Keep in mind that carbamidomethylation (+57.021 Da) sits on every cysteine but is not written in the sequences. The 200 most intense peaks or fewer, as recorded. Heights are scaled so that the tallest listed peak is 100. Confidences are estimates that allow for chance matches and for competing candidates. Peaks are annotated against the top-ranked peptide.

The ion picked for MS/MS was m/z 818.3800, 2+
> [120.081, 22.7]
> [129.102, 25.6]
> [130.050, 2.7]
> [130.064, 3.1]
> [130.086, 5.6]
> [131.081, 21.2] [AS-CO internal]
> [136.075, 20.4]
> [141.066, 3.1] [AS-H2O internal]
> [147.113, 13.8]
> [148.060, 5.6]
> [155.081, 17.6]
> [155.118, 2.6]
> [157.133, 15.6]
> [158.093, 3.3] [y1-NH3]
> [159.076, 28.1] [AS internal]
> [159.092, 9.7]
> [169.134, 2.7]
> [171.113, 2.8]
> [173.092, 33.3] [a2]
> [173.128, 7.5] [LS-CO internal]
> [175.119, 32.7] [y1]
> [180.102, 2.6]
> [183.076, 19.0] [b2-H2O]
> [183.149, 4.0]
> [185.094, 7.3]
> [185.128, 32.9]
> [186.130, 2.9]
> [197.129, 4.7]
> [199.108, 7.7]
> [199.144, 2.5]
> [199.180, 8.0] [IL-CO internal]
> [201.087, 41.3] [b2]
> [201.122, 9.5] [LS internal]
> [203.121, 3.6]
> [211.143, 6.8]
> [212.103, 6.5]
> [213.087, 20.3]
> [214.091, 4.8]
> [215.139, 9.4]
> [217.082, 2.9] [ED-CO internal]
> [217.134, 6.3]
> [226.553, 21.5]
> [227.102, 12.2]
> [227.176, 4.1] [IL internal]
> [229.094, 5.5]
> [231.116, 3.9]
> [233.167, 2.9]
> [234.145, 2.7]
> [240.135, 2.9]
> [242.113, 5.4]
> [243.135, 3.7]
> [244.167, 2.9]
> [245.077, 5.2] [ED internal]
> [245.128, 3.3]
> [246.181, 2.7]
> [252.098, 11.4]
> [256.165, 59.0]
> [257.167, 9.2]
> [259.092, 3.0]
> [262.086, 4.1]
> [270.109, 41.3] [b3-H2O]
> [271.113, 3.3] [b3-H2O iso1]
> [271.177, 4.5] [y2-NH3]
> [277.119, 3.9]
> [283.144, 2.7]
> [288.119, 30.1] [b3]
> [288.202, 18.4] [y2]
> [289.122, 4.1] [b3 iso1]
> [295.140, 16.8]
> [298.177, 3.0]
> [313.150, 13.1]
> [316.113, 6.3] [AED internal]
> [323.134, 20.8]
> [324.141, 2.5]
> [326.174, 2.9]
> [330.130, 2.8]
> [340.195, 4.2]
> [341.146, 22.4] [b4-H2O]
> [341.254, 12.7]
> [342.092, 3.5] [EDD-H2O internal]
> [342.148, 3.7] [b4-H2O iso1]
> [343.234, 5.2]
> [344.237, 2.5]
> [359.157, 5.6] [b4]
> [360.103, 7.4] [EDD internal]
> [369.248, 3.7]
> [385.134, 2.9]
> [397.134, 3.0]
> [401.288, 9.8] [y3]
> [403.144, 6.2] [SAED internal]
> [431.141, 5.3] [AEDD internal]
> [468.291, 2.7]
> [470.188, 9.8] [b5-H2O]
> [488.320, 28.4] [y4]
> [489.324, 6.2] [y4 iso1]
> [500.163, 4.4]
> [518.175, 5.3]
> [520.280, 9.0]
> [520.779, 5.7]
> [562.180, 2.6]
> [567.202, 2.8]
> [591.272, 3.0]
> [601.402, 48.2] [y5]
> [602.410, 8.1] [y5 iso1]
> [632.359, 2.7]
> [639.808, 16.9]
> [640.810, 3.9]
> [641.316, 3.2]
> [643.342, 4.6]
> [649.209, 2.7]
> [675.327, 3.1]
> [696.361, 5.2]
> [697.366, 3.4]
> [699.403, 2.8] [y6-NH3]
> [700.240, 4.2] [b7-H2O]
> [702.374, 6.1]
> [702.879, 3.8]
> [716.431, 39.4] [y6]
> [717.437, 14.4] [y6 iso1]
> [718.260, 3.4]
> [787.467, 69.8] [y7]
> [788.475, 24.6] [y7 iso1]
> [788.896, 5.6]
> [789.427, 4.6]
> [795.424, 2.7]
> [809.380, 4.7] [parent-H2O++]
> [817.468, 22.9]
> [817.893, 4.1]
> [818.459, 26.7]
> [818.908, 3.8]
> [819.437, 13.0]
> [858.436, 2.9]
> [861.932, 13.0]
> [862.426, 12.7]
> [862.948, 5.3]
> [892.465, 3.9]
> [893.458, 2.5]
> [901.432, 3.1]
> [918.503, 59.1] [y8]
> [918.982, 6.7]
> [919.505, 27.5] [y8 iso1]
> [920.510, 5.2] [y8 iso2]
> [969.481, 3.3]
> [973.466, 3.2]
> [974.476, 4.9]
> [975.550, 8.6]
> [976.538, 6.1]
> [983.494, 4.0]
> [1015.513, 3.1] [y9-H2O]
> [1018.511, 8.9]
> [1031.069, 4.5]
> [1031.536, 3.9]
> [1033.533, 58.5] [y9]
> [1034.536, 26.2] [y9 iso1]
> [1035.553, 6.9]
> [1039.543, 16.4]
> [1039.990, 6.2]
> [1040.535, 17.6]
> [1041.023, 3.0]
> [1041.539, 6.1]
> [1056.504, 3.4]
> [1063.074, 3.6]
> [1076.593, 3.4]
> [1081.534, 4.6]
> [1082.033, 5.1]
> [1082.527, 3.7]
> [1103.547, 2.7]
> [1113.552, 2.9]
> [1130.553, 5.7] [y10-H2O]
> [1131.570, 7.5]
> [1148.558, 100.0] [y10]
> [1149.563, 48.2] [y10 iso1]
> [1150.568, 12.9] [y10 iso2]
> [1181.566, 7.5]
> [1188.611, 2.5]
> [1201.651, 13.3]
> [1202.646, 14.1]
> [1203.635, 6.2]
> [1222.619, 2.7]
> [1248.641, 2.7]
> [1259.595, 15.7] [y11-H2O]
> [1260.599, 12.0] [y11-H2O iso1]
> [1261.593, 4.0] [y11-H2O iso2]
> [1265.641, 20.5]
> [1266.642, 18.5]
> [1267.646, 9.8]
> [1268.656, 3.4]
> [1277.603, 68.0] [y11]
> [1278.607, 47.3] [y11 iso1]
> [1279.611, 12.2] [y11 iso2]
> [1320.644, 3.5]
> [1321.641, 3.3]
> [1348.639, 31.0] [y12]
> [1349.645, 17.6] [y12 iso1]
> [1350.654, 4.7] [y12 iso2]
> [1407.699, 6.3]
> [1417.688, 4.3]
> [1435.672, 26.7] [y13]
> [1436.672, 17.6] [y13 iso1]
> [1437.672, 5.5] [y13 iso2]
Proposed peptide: EASAEDDMADLSILR (confident, 99%)
Modified residues: none; Chemical formula: C66H110N18O28S; Bond coverage: 13 of 14; Specificity: one end was not made by the enzyme; Order not shown by the fragments: E1-A2

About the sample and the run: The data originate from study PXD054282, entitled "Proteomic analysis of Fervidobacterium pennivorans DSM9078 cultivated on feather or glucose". Species sampled: Fervidobacterium pennivorans DSM 9078. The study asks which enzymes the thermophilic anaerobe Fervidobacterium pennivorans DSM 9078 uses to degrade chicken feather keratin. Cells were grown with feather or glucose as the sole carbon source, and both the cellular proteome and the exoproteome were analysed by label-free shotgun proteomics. Recorded for this sample: strain: DSM 9078; genome: CP003260. Proteolysis: trypsin. Acquisition was done on Orbitrap Exploris 480.